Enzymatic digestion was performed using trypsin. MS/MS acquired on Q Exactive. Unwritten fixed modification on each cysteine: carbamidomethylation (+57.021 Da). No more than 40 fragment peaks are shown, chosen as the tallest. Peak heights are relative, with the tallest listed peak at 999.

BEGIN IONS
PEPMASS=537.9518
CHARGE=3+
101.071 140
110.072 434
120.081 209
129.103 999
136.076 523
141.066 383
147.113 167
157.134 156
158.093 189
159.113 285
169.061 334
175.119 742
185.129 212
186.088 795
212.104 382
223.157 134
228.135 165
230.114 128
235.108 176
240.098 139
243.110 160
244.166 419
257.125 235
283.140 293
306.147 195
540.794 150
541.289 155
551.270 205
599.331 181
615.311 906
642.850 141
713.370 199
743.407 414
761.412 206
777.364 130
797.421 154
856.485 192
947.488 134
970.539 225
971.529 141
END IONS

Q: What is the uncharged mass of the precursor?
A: With 1.00728 as the proton mass, (m/z − 1.00728) × 3 = 1610.834 Da.

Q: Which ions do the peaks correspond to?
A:
- 175.119: y1
- 615.311: y5
- 743.407: y6
- 856.485: y7
- 970.539: y8
- 599.331: y10 2+
- 642.850: y11 2+
- 186.088: b2
- 257.125: b3
- 540.794: y9-H2O 2+
- 541.289: y9-NH3 2+
- 169.061: b2-NH3
- 240.098: b3-NH3
- 158.093: a2
- 212.104: int. AAS-H2O
- 228.135: int. VQ
- 230.114: int. AAS
- 243.110: int. QN
- 101.071: imm Q

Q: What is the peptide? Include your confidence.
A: ANAASVQNIKPQ(+0.98)VDR
Assignment confidence: 95%

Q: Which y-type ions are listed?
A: y1, y5, y6, y7, y8, y10 and y11.

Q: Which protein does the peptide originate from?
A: Adenosylhomocysteinase (cys-18, V5INR2), residues 316 to 330.

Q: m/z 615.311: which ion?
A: m/z 615.311 is identified as y5, representing the last 5 residues (PQVDR), charge 1+.